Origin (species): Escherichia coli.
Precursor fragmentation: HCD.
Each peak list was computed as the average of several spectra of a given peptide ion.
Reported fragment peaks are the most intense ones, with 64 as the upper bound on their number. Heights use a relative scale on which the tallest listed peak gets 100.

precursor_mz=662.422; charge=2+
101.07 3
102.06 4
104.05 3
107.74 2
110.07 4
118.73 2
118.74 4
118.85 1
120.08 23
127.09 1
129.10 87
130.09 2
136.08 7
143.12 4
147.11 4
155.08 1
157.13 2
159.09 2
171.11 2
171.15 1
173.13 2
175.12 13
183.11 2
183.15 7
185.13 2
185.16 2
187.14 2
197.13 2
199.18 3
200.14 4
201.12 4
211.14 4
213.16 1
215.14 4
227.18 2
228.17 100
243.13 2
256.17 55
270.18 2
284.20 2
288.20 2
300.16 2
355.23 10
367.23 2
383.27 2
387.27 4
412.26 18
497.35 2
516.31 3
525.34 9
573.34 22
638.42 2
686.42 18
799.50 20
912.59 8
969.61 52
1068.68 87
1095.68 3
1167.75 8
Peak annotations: 175.12 = y1 +R; 288.20 = y2 +I; 387.27 = y3 +V; 516.31 = y4 +E; 573.34 = y5 +G; 686.42 = y6 +L; 799.50 = y7 +L; 912.59 = y8 +L; 969.61 = y9 +G; 1068.68 = y10 +V; 1167.75 = y11 +V; 256.17 = b2 +[Carbamidomethyl]-VV; 355.23 = b3 +V; 412.26 = b4 +G; 525.34 = b5 +L; 638.42 = b6 +L; 129.10 = a1; 228.17 = a2; 497.35 = a5; 143.12 = internal GL-CO; 171.11 = internal GL; 185.16 = internal VI-CO; 199.18 = internal LL-CO; 213.16 = internal VI; 227.18 = internal LL; 270.18 = internal VGL; 284.20 = internal GLL; 300.16 = internal LGE; 383.27 = internal VGLL; 102.06 = Imm-E
Proposed sequence: [Carbamidomethyl]-VVVGLLLGEVIR
Est. probability: 99%
Mods: carbamidomethylation on the N-terminus; Chemical formula: C61H110N16O16; Theoretical neutral mass: 1322.8286 Da; Intensity explained: 84%; Cleavages seen: 11 of 11